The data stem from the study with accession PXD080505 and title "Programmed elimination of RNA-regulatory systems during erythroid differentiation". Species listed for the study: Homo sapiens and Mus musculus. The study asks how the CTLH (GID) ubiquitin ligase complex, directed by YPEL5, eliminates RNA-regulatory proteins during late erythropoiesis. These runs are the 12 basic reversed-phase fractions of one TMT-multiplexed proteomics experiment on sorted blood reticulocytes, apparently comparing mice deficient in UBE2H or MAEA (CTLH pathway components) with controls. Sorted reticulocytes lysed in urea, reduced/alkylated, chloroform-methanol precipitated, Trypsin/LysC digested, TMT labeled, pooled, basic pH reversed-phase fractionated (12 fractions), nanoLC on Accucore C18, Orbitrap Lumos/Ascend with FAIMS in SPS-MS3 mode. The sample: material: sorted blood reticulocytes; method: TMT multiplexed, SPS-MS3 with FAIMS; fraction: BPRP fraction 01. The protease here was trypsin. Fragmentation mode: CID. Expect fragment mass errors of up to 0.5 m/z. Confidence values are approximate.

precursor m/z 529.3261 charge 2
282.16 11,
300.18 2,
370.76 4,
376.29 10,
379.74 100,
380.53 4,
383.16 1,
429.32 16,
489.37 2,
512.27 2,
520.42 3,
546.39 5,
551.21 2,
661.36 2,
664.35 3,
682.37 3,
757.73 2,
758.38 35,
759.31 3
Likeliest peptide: LSVPDGLK[TMT6plex]
Match probability: 0.99
Modified residues: a TMT 6/10/11-plex tag on K8; Calculated monoisotopic mass: 1056.6382 Da; Source protein: Band 3 anion transport protein (Slc4a1, P04919); Residues: 650-657; Protein's organism: Mus musculus
Annotated peaks:
282.16	b3-H2O
300.18	b3
370.76	y5-H2O^2
376.29	y1
379.74	y5^2
429.32	y6^2
489.37	y2
512.27	b5
520.42	p-H2O^2
546.39	y3
664.35	b7-H2O
682.37	b7
758.38	y5
759.31	y5 13C